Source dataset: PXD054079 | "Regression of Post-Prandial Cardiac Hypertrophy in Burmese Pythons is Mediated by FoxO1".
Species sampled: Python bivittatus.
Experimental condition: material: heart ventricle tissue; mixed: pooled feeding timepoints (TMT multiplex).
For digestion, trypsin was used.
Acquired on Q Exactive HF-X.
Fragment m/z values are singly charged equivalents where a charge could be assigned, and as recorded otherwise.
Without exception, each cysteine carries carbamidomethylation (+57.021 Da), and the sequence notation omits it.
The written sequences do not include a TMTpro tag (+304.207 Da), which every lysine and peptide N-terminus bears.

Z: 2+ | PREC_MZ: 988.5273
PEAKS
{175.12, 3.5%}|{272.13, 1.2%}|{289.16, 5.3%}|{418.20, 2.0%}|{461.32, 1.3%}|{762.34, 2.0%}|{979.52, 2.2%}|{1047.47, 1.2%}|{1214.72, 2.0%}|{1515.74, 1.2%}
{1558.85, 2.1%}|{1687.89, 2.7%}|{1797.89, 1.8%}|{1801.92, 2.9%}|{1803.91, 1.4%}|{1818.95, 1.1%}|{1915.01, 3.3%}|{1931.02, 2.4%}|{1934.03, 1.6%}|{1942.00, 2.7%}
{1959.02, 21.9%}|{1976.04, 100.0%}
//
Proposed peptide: RLNQIGVENTEENR (prob. 90%)
Modified residues: only the fixed ones | Calculated monoisotopic mass: 1975.0408 Da | Mass error: -0.4 ppm | Intensity explained: 78% | Cleavages seen: 6 of 13 | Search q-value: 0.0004 | Source protein: Fructose-bisphosphate aldolase (ALDOC, A0A9F2RCU9) | Protein positions: 52-65 | Stretches of unproven order: L2-I5, G6-E8, N9-E11
Interpreted peaks:
y1	175.12
y2	289.16
y3	418.20
y6	762.34
y9	1047.47
y13	1515.74
b1	461.32
b8	1214.72
b11	1558.85
b12	1687.89
b13	1801.92
y2-NH3	272.13
precursor-H2O 2+	979.52
precursor	1976.04